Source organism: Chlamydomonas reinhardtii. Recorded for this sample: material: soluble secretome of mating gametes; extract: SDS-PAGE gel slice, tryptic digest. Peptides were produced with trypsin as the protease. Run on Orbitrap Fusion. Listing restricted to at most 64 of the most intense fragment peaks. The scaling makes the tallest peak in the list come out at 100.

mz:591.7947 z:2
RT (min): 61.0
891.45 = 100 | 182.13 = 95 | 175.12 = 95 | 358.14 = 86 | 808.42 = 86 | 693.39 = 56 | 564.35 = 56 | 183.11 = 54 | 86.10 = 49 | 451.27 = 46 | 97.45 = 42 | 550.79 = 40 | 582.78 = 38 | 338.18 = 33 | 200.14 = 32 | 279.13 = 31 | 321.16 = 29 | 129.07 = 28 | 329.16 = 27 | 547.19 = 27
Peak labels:
86.10	immonium L/I
175.12	y1
200.14	a2
321.16	y2-NH3
338.18	y2
358.14	b3-NH3
451.27	y3
564.35	y4
693.39	y5
808.42	y6
891.45	y7-CH4SO
Plausible peptides: {"QVM(+15.99)DEIIYR": 0.99}
Mods: oxidation on M3 | Elemental formula: C51H83N13O17S | Precursor mass error: -0.2 ppm | Explained intensity: 64% | Bonds covered: 6 of 8 | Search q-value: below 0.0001 | Protein match: phosphoribosylamine--glycine ligase (CHLRE_18g749497v5, A0A2K3CNK2) | Position in protein: 278-286 | Taxon: Chlamydomonas reinhardtii